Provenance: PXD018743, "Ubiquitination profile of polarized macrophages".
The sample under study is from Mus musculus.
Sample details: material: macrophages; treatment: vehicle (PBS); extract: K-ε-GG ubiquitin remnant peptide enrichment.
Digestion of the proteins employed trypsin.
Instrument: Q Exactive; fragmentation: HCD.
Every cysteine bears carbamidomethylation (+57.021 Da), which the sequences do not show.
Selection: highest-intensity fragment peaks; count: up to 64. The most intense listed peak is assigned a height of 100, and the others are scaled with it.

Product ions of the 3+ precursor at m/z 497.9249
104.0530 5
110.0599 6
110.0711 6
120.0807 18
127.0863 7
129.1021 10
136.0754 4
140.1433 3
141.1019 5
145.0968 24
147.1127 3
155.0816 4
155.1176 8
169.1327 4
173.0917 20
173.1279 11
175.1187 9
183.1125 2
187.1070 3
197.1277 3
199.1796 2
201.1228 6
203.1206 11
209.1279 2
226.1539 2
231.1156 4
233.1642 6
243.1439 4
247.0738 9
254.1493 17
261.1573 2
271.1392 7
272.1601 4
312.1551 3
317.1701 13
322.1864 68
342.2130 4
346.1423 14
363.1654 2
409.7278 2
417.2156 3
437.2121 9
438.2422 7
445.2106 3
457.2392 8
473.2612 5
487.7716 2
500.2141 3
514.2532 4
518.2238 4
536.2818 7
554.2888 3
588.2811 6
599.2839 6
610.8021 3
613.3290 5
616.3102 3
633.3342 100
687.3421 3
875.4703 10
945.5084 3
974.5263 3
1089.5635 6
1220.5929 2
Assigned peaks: [(104.0530, "immonium M"), (120.0807, "immonium F"), (145.0968, "a2"), (155.0816, "b2-H2O"), (169.1327, "int PV-CO"), (173.0917, "b2"), (173.1279, "int TV-CO"), (175.1187, "y1"), (183.1125, "int TV-H2O"), (197.1277, "int PV"), (201.1228, "int TV"), (203.1206, "int VM-CO"), (231.1156, "int VM"), (247.0738, "int MD"), (254.1493, "b3-H2O"), (272.1601, "b3"), (312.1551, "int PVD"), (317.1701, "y5²⁺"), (322.1864, "y2"), (342.2130, "int VK(+114.04)"), (346.1423, "int VMD"), (437.2121, "y3"), (438.2422, "y6²⁺"), (445.2106, "int VMDV"), (457.2392, "int DVK(+114.04)"), (487.7716, "y7²⁺"), (500.2141, "b5-H2O"), (518.2238, "b5"), (536.2818, "y4"), (554.2888, "int DVK(+114.04)P"), (588.2811, "int MDVK(+114.04)"), (599.2839, "b6-H2O"), (610.8021, "y9²⁺"), (616.3102, "y5-NH3"), (633.3342, "y5"), (875.4703, "y6"), (974.5263, "y7"), (1089.5635, "y8"), (1220.5929, "y9")]
Peptide matches:
- ATVMDVK(+114.04)PVDFR (99%)
Modifications: a diglycine remnant of ubiquitin on K7 | Molecular formula: C65H106N18O20S | Error: -1.5 ppm | Organism: Mus musculus | Precursor neutral mass: 1490.753 Da